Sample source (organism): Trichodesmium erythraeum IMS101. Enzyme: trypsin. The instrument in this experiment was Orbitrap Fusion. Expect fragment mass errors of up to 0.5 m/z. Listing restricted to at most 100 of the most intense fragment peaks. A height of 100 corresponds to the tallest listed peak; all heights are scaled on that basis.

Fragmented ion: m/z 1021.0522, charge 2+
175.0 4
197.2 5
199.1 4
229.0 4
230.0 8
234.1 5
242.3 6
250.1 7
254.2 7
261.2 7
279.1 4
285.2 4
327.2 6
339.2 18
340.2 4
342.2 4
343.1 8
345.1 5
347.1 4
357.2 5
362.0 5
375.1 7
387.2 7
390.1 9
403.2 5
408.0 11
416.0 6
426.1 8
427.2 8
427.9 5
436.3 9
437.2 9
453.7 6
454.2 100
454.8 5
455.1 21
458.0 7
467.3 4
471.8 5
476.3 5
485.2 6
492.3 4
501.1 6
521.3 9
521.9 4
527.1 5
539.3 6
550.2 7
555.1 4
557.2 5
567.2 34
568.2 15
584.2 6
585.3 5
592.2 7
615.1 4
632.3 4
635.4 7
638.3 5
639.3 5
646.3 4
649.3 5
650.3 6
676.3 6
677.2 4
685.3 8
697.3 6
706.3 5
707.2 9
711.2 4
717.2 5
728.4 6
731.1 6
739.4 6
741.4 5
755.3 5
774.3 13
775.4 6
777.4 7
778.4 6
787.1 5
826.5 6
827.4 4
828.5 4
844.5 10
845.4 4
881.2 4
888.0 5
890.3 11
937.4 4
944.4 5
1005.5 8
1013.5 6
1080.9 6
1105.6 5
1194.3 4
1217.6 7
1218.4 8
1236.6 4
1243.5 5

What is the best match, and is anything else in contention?
[-17.0265]-QINDLASVIVDLQQFINK (confidence 0.99)

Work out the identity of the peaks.
* 261.2 = y2
* 521.3 = y4
* 649.3 = y5
* 777.4 = y6
* 890.3 = y7
* 1005.5 = y8
* 1217.6 = y10
* 339.2 = b3
* 454.2 = b4
* 567.2 = b5
* 638.3 = b6
* 357.2 = y3-17
* 632.3 = y5-17
* 436.3 = b4-18
* 437.2 = b4-17
* 550.2 = b5-17
* 707.2 = b7-18
* 197.2 = a2
* 426.1 = a4
* 539.3 = a5
* 697.3 = a7
* 568.2 = b5+i

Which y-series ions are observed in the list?
y2, y4, y5, y6, y7, y8 and y10.

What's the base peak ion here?
m/z 454.2, ion b4, the first 4 residues (QIND), charge 1+.

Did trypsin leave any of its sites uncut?
There are none.